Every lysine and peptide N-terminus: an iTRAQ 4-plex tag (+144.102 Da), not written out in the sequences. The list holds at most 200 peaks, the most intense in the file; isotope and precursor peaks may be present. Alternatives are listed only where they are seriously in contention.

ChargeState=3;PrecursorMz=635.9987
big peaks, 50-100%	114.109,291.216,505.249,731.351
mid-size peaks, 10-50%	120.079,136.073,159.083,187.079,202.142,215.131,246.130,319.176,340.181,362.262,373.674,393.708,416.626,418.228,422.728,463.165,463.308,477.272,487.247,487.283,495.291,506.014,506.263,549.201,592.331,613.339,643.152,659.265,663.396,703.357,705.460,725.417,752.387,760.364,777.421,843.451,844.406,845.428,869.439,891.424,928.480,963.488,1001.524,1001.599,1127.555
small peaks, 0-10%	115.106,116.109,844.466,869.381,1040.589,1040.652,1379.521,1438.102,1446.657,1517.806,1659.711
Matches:
  SSWPELVGENAETAK, probability 99%
Modifications: only the fixed ones; Precursor mass error: +1.0 ppm; Explained intensity: 41%; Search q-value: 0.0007; Protein match: Proteinase inhibitor I13, potato inhibitor I (COLO4_26342, A0A1R3HXN5); Residues: 59-73; Taxon: Corchorus olitorius; Precursor neutral mass: 1904.974 Da; Order taken from the database: S1-S2, P4-E5, G8-E9
Interpreted peaks: tag reporter (114.11), tag reporter (115.11), tag reporter (116.11), y1 (291.22), b2 (319.18), y2 (362.26), y3 (463.31), a3 (477.27), b3-H2O (487.25), b3 (505.25), y4 (592.33), y5 (663.40), a5 (703.36), b5 (731.35), y6 (777.42), b6 (844.41), y8 (963.49)

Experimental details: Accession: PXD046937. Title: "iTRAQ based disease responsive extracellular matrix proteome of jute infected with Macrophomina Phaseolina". The sample originates from Corchorus olitorius. Conditions of this sample: run type: fraction series; material: seedling extracellular matrix; extract: CaCl2-extracted cell wall proteins; itraq mix: uninfected control (114), Macrophomina phaseolina infected 24 h (115), 48 h (116), 96 h (117); fraction: SCX fraction 7. The peptides result from digestion with trypsin. Measurements were performed with TripleTOF 6600 as the instrument.